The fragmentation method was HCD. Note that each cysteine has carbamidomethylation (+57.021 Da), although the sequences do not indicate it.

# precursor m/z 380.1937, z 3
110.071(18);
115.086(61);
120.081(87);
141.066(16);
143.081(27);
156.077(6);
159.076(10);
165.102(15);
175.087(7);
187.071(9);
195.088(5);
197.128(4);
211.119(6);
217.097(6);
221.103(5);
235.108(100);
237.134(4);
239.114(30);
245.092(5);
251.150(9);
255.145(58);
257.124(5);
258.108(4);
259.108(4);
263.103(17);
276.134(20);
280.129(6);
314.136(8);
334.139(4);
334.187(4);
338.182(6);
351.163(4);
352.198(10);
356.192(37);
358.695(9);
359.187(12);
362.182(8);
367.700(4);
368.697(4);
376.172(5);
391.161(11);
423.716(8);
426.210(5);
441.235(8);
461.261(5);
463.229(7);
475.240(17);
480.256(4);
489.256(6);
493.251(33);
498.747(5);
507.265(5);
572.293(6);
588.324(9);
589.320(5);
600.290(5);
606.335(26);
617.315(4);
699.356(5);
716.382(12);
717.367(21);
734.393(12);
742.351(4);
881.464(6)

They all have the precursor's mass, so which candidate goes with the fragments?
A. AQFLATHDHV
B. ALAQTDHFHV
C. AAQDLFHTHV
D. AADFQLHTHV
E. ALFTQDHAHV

AADFQLHTHV, listed as D.

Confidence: high
Fragment matches: 110.071 = H immonium; 115.086 = a2; 120.081 = F immonium; 143.081 = b2; 159.076 = internal AD-CO; 187.071 = internal AD; 211.119 = internal HT-CO; 221.103 = internal HT-H2O; 235.108 = internal DF-CO; 237.134 = y2-H2O; 239.114 = internal HT; 251.150 = internal LH; 255.145 = y2; 258.108 = b3; 263.103 = internal DF; 276.134 = internal FQ; 334.139 = internal ADF; 334.187 = internal LHT-H2O; 338.182 = y3-H2O; 352.198 = internal LHT; 356.192 = y3; 358.695 = y6-H2O²⁺; 359.187 = y6-NH3²⁺; 367.700 = y6²⁺; 376.172 = internal HTH; 391.161 = internal DFQ; 441.235 = y7²⁺; 475.240 = y4-H2O; 480.256 = internal QLHT; 489.256 = internal LHTH; 493.251 = y4; 498.747 = y8²⁺; 588.324 = y5-H2O; 606.335 = y5; 716.382 = y6-H2O; 717.367 = y6-NH3; 734.393 = y6; 881.464 = y7